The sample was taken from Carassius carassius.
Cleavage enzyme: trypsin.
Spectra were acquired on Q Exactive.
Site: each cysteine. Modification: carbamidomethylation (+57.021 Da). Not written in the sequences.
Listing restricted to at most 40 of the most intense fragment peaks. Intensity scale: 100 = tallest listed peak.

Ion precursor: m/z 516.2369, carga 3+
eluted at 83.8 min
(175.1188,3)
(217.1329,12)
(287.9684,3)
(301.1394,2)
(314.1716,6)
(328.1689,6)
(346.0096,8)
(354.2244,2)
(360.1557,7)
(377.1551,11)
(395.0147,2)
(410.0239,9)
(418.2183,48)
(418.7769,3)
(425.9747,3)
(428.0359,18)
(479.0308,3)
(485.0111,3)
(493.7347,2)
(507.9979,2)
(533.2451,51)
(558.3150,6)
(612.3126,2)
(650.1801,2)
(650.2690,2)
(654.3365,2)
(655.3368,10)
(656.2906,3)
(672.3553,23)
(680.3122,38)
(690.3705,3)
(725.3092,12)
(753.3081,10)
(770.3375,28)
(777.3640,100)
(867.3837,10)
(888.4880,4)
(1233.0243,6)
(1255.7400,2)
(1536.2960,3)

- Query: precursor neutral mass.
  Using (m/z − 1.00728) × 3, the mass is 1545.689 Da.

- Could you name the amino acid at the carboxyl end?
  The residue is arginine (R).

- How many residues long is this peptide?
  Its length is 12 residues.

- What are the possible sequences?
  KRS(+79.97)FGNPFDWGR (secure)

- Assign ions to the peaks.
  y1 (175.1188), b3-H3PO4 (354.2244), int. PFD (360.1557), b6-NH3²⁺ (377.1551), y3 (418.2183), y4 (533.2451), b5-H3PO4 (558.3150), b5 (656.2906), b6-H3PO4 (672.3553), y5 (680.3122), b6-NH3 (753.3081), b6 (770.3375), y6 (777.3640), b7 (867.3837)

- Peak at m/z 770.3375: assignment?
  The peak at m/z 770.3375 belongs to b6, i.e. the first 6 residues (KRSFGN), charge 1+.

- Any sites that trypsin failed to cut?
  Missed cleavages: 2; C-terminal to K1 and R2.

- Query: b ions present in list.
  b5, b6 and b7.

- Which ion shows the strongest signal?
  m/z 777.3640 = y6; the last 6 residues (PFDWGR), charge 1+.